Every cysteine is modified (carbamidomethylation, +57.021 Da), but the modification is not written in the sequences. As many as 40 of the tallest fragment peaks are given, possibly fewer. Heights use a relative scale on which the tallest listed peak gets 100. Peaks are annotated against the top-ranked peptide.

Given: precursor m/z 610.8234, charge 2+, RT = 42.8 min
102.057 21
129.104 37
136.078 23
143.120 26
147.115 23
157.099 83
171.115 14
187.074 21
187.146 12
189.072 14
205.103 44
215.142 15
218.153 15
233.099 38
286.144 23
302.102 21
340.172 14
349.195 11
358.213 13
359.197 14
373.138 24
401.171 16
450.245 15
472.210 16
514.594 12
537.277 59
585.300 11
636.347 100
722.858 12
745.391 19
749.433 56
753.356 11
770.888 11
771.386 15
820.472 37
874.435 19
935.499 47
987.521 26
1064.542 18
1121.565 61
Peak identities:
147.12: y1+
218.15: y2+
349.20: y3+
450.25: y4+
537.28: y5+
636.35: y6+
749.43: y7+
820.47: y8+
935.50: y9+
1064.54: y10+
1121.57: y11+
157.10: b2+
286.14: b3+
401.17: b4+
472.21: b5+
585.30: b6+
129.10: a2+
187.07: internal-GE
205.10: internal-TM-CO
233.10: internal-TM
302.10: internal-GED
373.14: internal-GEDA
102.06: immonium E
Possible sequences:
1. VGEDAIVSTMAK: confident, 99%
PTMs: none; Molecular formula: C51H89N13O19S; Calculated mass: 1219.6118 Da; Precursor error: +16.7 ppm; Cleavages seen: 11 of 11; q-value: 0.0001

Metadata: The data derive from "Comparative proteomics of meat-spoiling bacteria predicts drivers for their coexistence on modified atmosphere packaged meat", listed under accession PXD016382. Sample conditions: material: bacterial cells; medium: meat simulation medium; time: exponential growth phase. The proteins underwent trypsin digestion. Instrument used: Q Exactive HF-X. Fragmentation used: HCD.